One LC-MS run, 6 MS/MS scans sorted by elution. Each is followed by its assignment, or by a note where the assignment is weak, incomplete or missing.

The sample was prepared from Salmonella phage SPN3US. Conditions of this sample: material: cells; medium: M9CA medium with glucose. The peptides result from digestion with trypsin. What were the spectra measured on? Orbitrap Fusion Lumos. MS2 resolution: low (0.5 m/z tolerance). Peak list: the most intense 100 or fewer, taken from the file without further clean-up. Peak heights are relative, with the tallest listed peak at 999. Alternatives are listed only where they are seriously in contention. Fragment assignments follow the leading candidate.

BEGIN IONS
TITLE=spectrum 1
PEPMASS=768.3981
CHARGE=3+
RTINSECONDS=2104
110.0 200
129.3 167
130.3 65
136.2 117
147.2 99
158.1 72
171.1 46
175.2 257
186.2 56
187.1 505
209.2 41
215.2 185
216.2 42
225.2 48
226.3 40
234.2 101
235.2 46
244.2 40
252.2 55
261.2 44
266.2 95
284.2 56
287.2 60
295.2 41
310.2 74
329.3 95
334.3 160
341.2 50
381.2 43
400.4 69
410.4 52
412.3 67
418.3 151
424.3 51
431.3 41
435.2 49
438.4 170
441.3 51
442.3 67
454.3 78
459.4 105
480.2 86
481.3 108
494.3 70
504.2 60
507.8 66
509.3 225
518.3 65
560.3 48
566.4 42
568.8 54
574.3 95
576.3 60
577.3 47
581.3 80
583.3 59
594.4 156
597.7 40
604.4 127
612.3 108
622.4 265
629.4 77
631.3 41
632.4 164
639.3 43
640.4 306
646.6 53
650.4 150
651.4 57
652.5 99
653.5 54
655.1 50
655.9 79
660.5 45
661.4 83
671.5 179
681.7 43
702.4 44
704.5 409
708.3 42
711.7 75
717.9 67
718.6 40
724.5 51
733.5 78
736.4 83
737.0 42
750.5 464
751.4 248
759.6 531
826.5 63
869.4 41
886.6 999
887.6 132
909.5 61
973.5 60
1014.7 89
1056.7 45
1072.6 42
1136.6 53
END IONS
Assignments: none made
Sequences that fit: unassigned
Observed mass: 2302.172 Da

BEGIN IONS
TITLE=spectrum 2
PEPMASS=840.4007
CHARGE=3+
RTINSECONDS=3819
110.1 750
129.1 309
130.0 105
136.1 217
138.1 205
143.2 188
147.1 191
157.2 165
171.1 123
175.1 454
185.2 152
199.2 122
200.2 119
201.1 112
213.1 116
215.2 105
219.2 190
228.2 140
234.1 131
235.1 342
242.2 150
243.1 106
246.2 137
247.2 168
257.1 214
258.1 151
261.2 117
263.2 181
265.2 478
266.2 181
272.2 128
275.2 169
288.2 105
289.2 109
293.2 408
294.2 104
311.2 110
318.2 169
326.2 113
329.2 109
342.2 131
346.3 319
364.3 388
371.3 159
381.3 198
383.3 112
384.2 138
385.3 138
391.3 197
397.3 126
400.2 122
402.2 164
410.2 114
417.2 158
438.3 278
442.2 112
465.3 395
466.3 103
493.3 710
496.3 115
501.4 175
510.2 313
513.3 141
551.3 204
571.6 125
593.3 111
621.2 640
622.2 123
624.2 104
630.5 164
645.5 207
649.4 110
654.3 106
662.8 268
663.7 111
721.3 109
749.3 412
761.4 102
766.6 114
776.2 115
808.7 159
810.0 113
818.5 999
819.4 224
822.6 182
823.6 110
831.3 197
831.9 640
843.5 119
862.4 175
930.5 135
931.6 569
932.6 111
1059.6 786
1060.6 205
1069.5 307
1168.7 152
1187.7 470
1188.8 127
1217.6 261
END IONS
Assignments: none made
Sequences that fit: no reliable match
Observed mass: 2518.180 Da

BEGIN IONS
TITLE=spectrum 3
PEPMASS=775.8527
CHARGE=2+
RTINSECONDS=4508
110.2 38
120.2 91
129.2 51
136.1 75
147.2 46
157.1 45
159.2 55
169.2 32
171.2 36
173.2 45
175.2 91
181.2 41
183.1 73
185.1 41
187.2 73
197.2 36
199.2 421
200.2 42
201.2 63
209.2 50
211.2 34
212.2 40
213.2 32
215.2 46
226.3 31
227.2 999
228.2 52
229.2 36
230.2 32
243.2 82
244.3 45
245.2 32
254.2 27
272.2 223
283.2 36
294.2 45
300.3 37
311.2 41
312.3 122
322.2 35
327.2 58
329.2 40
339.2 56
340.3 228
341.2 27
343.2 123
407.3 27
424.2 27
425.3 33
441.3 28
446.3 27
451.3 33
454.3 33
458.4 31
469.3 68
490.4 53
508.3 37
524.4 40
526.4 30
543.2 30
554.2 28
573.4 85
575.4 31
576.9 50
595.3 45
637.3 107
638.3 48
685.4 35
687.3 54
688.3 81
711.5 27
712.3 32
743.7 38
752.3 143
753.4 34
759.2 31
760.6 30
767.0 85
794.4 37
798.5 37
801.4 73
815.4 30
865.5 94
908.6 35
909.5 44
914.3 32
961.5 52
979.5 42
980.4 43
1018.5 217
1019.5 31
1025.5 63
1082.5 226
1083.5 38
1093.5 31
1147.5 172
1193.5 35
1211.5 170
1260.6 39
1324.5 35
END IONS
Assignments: none made
Sequences that fit: unknown
Observed mass: 1549.691 Da

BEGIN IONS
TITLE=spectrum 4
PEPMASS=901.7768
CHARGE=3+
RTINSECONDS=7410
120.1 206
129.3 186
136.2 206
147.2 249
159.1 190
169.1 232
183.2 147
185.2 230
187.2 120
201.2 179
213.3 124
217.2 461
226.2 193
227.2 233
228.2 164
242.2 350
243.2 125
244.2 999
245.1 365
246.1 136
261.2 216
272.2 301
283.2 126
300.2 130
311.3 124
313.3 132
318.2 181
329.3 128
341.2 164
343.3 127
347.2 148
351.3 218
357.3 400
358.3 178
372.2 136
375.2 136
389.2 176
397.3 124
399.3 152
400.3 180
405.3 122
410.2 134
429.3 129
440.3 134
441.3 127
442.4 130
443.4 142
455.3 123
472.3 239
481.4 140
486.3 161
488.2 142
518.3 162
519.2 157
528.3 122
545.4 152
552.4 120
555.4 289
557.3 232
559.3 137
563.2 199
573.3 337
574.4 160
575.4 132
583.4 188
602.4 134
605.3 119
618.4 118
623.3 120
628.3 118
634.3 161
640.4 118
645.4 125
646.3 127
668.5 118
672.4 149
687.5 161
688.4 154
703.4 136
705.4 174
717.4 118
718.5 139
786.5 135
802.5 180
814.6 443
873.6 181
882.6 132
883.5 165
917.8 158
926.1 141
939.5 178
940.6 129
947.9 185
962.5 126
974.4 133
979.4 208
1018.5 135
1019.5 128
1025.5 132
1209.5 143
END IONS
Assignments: none made
Sequences that fit: unassigned
Observed mass: 2702.309 Da

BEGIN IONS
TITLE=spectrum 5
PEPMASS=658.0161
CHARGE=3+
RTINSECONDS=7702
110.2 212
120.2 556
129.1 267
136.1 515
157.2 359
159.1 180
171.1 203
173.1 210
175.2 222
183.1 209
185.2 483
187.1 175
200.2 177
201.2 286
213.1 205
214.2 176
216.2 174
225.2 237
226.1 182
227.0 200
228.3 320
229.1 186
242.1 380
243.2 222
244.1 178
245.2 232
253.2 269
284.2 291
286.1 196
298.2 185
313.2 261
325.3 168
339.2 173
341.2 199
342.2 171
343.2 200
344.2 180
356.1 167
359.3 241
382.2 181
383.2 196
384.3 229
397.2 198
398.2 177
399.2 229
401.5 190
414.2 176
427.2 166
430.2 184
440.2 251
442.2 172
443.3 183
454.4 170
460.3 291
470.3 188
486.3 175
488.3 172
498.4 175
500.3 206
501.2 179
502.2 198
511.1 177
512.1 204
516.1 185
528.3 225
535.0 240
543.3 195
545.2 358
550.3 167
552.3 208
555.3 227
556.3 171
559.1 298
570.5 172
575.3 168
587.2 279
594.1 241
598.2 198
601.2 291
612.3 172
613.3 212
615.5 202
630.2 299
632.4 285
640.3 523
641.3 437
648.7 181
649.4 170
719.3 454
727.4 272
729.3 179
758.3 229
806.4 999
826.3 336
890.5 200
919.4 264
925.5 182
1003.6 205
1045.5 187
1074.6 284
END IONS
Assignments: none made
Sequences that fit: unidentified
Observed mass: 1971.026 Da

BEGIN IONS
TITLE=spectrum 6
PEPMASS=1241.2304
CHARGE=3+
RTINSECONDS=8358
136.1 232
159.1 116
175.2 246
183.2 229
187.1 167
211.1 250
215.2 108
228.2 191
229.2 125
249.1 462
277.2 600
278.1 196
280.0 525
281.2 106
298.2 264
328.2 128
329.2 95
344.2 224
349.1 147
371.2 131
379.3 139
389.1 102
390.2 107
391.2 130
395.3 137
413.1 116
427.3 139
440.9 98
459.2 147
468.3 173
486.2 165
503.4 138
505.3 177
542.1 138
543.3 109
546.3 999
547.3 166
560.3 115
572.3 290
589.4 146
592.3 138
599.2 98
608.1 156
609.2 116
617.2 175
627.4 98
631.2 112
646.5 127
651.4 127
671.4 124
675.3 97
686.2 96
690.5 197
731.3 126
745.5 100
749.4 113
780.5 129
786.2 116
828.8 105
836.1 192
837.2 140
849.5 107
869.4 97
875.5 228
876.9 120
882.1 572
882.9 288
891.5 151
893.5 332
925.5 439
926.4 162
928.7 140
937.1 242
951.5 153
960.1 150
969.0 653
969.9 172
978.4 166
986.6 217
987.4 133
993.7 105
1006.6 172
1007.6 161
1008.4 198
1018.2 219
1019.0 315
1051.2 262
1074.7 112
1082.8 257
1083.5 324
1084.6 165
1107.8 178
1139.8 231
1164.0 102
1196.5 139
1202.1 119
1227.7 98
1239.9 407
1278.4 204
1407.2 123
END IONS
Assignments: none made
Sequences that fit: no peptide assigned
Observed mass: 3720.669 Da